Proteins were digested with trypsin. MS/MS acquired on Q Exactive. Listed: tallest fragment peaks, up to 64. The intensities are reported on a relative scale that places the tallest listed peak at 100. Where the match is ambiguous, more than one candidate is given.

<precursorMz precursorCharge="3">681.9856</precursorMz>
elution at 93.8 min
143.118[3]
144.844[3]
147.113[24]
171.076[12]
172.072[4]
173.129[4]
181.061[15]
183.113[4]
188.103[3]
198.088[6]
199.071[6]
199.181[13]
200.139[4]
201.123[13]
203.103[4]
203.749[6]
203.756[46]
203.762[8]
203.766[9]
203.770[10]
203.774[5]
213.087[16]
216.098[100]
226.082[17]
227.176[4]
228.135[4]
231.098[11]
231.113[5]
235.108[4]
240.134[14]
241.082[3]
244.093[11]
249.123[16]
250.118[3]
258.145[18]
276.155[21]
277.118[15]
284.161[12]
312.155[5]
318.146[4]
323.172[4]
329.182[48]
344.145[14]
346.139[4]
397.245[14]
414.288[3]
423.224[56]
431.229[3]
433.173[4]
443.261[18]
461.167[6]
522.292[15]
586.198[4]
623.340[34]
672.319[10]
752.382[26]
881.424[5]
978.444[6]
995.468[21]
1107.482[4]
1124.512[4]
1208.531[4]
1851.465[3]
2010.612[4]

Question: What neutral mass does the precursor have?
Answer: From (m/z − 1.00728) × 3 we get 2042.935 Da.

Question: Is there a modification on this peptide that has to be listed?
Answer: No modification to report.

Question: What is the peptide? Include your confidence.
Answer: TNLLDDFTENEETVFEK
Assignment confidence: very strong

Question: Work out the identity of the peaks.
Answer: y_1+ (147.113), int TV-CO (173.129), int TV-H2O (183.113), a_2+ (188.103), b_2-H2O+ (198.088), b_2-NH3+ (199.071), int LL-CO (199.181), int NL-CO (200.139), int TV (201.123), int TE-CO (203.103), int TE-H2O (213.087), b_2+ (216.098), int EN-H2O (226.082), int LL (227.176), int NL (228.135), int TE (231.098), int FT-H2O (231.113), int EN (244.093), int FT (249.123), y_2-H2O+ (258.145), y_2+ (276.155), int FE (277.118), b_3-NH3+ (312.155), b_3+ (329.182), int LDD (344.145), y_3+ (423.224), y_4+ (522.292), y_5+ (623.340), b_6+ (672.319), y_6+ (752.382), y_7+ (881.424), y_8-NH3+ (978.444), y_8+ (995.468), y_9-NH3+ (1107.482), y_9+ (1124.512), y_10-NH3+ (1208.531)

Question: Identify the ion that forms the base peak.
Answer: The peak at m/z 216.098 is assigned to b_2+, which represents the first 2 residues (TN), charge 1+.

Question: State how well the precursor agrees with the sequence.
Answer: Error +1.4 ppm vs. calculated m/z 681.9846.